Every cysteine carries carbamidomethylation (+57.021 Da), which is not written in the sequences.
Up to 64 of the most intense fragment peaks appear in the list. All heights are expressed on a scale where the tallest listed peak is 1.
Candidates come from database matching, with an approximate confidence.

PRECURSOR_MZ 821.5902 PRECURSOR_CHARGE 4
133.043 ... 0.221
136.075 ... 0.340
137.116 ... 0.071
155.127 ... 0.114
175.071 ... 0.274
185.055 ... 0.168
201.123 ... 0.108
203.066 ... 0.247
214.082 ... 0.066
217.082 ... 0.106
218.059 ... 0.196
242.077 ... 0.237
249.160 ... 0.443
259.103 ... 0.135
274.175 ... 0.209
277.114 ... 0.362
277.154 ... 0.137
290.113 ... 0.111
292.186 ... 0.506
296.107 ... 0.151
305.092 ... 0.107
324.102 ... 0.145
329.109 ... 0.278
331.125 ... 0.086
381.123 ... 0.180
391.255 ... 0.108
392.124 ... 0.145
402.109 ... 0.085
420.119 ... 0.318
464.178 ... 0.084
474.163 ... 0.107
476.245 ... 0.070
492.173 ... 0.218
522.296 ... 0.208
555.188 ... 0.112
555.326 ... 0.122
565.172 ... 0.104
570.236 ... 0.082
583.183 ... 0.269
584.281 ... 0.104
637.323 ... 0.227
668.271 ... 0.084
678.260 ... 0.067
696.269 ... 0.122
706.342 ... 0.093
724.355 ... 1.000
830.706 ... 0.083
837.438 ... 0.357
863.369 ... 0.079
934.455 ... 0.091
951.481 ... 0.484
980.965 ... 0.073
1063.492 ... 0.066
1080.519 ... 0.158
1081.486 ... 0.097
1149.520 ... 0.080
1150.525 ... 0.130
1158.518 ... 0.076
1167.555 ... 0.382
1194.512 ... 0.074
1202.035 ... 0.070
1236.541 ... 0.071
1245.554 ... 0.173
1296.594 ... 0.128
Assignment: DSGCYISSGNS(+79.97)DNGK(+8.01)EDLESENLSDMVHK(+8.01) - more likely than not; alternatively DSGCYISS(+79.97)GNSDNGK(+8.01)EDLESENLSDMVHK(+8.01) - less likely
Positional isomers that this scan does not fully resolve.
From protein: SAM domain-containing protein SAMSN-1 (SAMSN1, Q9NSI8); Location: 337-365; Protein's organism: Homo sapiens; Precursor neutral mass: 3282.332 Da
Explained peaks, assuming the first:
mz,ion
724.355,y6
292.186,y2
951.481,y8
249.160,internal-YI-CO
1167.555,y10
837.438,y7
136.075,Y immonium
420.119,b4
175.071,a2
583.183,b5
203.066,b2
242.077,b3-H2O
637.323,y5
133.043,C(cam) immonium
274.175,y2-H2O
522.296,y4
218.059,internal-GC
381.123,internal-GCY
1245.554,y23-H3PO4 2+
185.055,b2-H2O
1080.519,y9
296.107,internal-CY-CO
392.124,a4
324.102,internal-CY
277.154,internal-YI
259.103,internal-SGN
1150.525,y10-NH3
1296.594,y11
696.269,b6
155.127,y1
555.188,a5
391.255,y3
201.123,internal-IS
305.092,internal-SGC
217.082,internal-ES
565.172,b5-H2O
584.281,y10 2+
706.342,y6-H2O
934.455,y8-NH3
331.125,internal-SEN
402.109,b4-H2O
668.271,a6
863.369,y23 3+
1158.518,y21-H3PO4 2+
980.965,y17 2+
137.116,y1-H2O
476.245,y8 2+
1202.035,y22-H3PO4 2+
678.260,b6-H2O
1063.492,y9-NH3

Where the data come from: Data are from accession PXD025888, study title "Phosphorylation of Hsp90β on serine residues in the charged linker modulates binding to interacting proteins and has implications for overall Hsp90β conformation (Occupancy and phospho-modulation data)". The origin of the sample is Homo sapiens. The measurements were made on Orbitrap Fusion.